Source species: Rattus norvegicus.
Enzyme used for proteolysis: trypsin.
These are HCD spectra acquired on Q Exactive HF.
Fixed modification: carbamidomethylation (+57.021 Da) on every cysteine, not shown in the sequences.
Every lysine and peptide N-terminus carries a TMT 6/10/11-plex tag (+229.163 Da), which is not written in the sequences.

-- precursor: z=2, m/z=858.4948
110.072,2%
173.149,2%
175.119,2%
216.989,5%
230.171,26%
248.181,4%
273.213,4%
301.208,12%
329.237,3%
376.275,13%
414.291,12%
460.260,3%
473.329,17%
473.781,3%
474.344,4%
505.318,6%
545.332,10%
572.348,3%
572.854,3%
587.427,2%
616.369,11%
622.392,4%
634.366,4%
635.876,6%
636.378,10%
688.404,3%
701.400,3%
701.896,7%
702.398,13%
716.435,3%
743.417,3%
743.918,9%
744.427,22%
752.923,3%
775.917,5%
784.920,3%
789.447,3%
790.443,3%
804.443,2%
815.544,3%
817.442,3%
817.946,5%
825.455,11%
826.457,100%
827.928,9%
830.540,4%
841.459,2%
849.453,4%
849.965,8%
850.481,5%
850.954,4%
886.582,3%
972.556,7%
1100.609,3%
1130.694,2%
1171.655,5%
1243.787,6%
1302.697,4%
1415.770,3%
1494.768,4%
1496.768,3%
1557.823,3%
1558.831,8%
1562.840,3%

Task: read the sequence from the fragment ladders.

A neutral mass of 1714.975 Da follows from the precursor at m/z 858.4948 with charge 2+.

In the y series, reading runs from the C-terminus and begins at water plus a proton (19.018):
y1 376.275: +357.257 = K(+229.16)
y2 505.318: +129.043 = E
y3 634.366: +129.048 = E
y(n) 972.556: +338.190 = unidentified residues
y(n) 1100.609: +128.053 = Q
y(n) 1171.655: +71.046 = A
y(n) 1302.697: +131.042 = M
y(n) 1415.770: +113.073 = L/I
Last y ion to whole peptide (MH+): 300.21 = A with the terminal +229.16

b series (read from the N-terminus; start 1.007, a proton):
b1 301.208: +300.201 = A with the terminal +229.16
b2 414.291: +113.083 = L/I
b3 545.332: +131.041 = M
b4 616.369: +71.037 = A
b5 744.427: +128.058 = Q

That gives ALMAQ{338.190}EEK; these steps do not settle the rest. Leu and Ile weigh the same, so both are written L.

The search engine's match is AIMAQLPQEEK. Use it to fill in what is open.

338.190: LPQ, 338.195 by calculation
Whole peptide: calculated 1714.969 Da, measured 1714.975.

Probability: 0.99
Explained peaks:
376.275: y1
505.318: y2
634.366: y3
972.556: y6
1100.609: y7
1171.655: y8
1302.697: y9
1415.770: y10
301.208: b1
414.291: b2
545.332: b3
616.369: b4
744.427: b5
841.459: y5-H2O
273.213: a1
716.435: a5
230.171: intact tag
Probably mixed in: KVEAPFIPK/2 at m/z 858.56, with y2 473.329, b3 815.544, b4 886.582, b6 1130.694, b7 1243.787